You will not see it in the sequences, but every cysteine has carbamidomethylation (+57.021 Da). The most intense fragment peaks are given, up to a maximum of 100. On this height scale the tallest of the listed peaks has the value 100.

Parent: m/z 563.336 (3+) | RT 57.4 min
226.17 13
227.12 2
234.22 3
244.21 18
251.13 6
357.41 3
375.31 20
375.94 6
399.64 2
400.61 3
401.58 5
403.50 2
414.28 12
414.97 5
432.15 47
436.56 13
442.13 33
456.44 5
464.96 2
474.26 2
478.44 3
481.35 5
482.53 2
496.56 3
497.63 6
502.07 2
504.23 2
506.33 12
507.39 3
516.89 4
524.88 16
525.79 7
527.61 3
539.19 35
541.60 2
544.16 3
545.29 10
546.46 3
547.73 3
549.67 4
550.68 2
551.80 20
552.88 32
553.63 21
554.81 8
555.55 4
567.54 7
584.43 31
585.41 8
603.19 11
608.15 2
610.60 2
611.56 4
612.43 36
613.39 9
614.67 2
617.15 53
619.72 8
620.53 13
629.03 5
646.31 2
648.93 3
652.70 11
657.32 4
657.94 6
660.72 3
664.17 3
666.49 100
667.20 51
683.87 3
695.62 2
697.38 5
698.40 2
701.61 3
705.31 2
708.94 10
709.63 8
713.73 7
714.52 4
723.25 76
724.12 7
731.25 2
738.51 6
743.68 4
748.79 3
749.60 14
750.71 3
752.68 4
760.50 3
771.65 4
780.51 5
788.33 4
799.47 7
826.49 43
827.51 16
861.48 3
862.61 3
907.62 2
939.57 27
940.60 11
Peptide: IAQRDIELHGVVIPK
Chance of being right: 0.99
Monoisotopic mass: 1686.9781 Da
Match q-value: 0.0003
Protein match: Cytochrome P450/ferredoxin (GGE66_006430, A0A7X0DW87)
Observed mass: 1686.986 Da
Order not fixed by the main ion series: I1-D5, G10-V11, P14-K15
Peak assignments: 244.21 = y2 | 456.44 = y4 | 612.43 = y6 | 749.60 = y7 | 375.31 = y7²⁺ | 862.61 = y8 | 432.15 = y8²⁺ | 552.88 = y10²⁺ | 584.43 = b5 | 697.38 = b6 | 826.49 = b7 | 939.57 = b8 | 539.19 = b9²⁺ | 617.15 = b11²⁺ | 666.49 = b12²⁺ | 723.25 = b13²⁺ | 226.17 = y2-H2O | 585.41 = b5 M+1 | 613.39 = y6 M+1 | 698.40 = b6 M+1 | 750.71 = y7 M+1 | 827.51 = b7 M+1 | 940.60 = b8 M+1

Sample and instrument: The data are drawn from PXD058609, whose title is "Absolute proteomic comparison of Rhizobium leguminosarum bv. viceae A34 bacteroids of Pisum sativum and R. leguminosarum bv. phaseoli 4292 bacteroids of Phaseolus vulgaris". Recorded for this sample: material: root nodule bacteroids. The enzyme used for digestion was trypsin. Spectra from LTQ Orbitrap, fragmentation method CID. Fragments were measured at unit resolution, so match them within 0.5 m/z.